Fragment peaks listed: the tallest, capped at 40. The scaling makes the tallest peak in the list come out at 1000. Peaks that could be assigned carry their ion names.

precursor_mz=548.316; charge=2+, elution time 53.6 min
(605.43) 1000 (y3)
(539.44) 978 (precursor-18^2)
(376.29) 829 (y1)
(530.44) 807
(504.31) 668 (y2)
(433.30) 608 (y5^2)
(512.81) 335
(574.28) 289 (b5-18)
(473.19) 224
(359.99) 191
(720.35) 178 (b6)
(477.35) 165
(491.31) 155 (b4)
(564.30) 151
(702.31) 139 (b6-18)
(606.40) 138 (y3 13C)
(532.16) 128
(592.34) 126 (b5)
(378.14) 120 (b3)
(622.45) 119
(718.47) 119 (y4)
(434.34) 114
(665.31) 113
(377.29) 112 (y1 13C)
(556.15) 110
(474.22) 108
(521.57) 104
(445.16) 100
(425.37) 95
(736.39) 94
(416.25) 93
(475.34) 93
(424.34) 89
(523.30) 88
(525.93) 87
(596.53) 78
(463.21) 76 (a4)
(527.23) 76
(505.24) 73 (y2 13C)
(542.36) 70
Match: ETFLTQK(tmt) (confidence 98%)
Modified residues: a TMT 6/10/11-plex tag on K7
Intensity explained: 61%
Backbone bonds with an ion: 5 of 6
Organism: Homo sapiens
Residues the ladder does not order: E1-T2

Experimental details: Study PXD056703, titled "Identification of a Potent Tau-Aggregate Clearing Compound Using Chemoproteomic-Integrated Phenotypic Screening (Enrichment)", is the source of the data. Sample species: Homo sapiens. Sample conditions: strain: SH-SY5Y; material: cell lysate; extract: streptavidin enrichment of probe-labelled proteins. The enzyme used for digestion was trypsin. Spectra were acquired by CID fragmentation; the instrument was Orbitrap Fusion Lumos. MS2 resolution: low (0.5 m/z tolerance).